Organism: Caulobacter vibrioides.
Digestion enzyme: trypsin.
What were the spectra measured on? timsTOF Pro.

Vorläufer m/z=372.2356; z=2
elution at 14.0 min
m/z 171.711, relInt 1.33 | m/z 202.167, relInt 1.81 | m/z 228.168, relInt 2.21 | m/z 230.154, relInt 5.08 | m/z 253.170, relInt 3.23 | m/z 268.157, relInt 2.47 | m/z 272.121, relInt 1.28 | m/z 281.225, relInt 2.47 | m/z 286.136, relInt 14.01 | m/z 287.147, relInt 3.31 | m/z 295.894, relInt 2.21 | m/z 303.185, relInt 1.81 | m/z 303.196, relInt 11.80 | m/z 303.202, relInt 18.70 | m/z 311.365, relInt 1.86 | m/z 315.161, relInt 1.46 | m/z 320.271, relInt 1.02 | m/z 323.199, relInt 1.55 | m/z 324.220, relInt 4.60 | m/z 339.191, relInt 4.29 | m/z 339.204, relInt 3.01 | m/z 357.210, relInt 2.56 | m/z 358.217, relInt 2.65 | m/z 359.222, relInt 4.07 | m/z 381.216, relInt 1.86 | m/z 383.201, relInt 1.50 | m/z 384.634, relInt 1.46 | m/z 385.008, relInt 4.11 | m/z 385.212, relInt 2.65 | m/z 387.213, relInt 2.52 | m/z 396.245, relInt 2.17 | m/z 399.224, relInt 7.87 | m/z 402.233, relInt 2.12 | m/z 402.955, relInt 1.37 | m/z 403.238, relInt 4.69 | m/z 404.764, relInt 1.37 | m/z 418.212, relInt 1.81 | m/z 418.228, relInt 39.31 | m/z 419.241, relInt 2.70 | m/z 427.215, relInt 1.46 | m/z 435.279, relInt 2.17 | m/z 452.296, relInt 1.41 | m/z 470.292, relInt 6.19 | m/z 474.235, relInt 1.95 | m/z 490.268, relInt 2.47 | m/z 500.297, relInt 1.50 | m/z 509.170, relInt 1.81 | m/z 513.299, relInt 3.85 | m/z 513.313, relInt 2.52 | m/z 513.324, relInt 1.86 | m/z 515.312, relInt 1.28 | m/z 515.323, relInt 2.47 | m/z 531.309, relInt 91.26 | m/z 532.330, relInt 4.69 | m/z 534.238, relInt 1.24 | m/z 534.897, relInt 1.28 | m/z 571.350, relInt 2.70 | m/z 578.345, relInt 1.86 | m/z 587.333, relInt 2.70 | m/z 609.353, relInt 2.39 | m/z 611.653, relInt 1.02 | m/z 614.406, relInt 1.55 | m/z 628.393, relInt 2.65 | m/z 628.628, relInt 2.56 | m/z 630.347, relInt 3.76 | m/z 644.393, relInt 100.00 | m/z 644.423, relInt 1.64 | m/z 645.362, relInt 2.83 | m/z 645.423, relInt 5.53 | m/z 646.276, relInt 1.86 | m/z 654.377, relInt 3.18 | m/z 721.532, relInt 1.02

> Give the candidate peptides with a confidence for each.
VLIDGVK - fairly high

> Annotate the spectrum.
303.202 y3, 399.224 internal LIDG, 418.228 y4, 513.299 y5-H2O, 531.309 y5, 644.393 y6

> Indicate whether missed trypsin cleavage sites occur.
It has none.

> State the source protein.
TonB-dependent receptor (B7Z12_04995, A0A258DB16), residues 114 to 120 (other genes whose proteins hold it: 2).

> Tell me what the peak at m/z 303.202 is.
The ion observed at m/z 303.202 is y3. It represents the last 3 residues (GVK), charge 1+.